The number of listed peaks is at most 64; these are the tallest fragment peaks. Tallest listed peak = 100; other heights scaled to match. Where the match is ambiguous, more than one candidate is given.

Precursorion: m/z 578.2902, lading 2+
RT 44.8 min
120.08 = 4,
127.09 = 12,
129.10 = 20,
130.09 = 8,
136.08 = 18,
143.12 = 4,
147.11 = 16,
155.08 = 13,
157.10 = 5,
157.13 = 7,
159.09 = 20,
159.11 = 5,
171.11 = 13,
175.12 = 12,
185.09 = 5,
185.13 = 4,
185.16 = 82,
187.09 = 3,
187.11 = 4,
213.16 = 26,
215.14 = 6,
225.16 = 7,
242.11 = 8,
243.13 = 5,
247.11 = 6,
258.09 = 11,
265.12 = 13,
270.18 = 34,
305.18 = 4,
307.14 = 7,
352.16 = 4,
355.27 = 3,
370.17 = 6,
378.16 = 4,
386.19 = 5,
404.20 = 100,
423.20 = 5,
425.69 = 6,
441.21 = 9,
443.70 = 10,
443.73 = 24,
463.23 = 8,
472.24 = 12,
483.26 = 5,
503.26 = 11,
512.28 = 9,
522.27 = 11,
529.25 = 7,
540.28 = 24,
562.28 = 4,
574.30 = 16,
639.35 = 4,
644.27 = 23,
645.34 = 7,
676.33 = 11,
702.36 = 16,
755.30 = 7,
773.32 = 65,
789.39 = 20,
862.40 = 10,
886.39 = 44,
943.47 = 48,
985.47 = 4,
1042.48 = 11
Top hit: LGVIEDH(ox)SNR 0.70
Neutral mass: 1154.566 Da
Marked peaks:
y6+	773.32
y7+	886.39
b3+	270.18
y5+	644.27
b2+	171.11
y1+	175.12
y9+	1042.48
y7++	443.70
y4+	529.25
y6-H2O+	755.30
y8+	985.47
y6-H2O++	378.16
a2+	143.12

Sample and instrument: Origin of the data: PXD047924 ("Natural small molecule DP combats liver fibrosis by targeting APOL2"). This sample is of Homo sapiens origin. Protein digestion was performed with trypsin. The mass spectrometer used was Q Exactive, with HCD as the fragmentation method.